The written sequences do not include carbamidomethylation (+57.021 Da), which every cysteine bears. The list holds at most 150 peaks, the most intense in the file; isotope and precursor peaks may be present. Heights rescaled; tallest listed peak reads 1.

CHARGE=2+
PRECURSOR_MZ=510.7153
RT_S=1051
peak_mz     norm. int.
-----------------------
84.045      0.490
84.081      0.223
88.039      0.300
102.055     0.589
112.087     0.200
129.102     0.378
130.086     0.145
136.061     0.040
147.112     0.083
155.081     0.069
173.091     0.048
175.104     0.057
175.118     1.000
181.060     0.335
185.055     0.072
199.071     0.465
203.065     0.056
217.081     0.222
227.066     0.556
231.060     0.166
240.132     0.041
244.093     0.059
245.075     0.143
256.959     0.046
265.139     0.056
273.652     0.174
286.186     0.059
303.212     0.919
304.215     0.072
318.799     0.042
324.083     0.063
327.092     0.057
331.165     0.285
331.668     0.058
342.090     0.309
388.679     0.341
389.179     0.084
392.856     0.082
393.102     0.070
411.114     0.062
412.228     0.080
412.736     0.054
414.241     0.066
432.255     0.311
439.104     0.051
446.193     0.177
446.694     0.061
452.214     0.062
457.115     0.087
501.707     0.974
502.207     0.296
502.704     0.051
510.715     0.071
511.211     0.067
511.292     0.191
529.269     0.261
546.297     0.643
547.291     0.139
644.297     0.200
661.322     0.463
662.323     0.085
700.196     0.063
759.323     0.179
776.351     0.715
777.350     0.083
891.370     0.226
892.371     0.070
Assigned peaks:
175.12 y1
303.21 y2
432.26 y3
546.30 y4
273.65 y4^2
661.32 y5
331.17 y5^2
776.35 y6
388.68 y6^2
891.37 y7
446.19 y7^2
245.08 b2
286.19 y2-NH3
414.24 y3-H2O
529.27 y4-NH3
265.14 y4-NH3^2
644.30 y5-NH3
759.32 y6-NH3
227.07 b2-H2O
342.09 b3-H2O
457.12 b4-H2O
700.20 b6-H2O
102.06 a1
217.08 a2
501.71 precursor-H2O^2
510.72 precursor^2
203.07 int DD-CO
231.06 int DD
244.09 int NE
84.05 imm. E-H2O
84.08 imm. K-NH3
88.04 imm. D
112.09 imm. R-NH3
304.22 y2 13C
331.67 y5^2 13C
389.18 y6^2 13C
446.69 y7^2 13C
502.21 precursor-H2O^2 13C
502.70 precursor-H2O^2 13C2
662.32 y5 13C
777.35 y6 13C
892.37 y7 13C
Possible peptides:
1) EDDDNEKR: 99%
PTMs: none; Precursor mass error: +0.5 ppm; Bonds covered: 7 of 7; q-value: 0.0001; Protein: Protein CDV3 homolog (Cdv3, Q5XIM5); Position in protein: 134-141; Organism: Rattus norvegicus; Measured neutral mass: 1019.416 Da

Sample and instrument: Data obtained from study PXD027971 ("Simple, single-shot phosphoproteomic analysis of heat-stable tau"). The study's record names Macaca mulatta and Rattus norvegicus. The peptides result from digestion with trypsin. The instrument used was Q Exactive.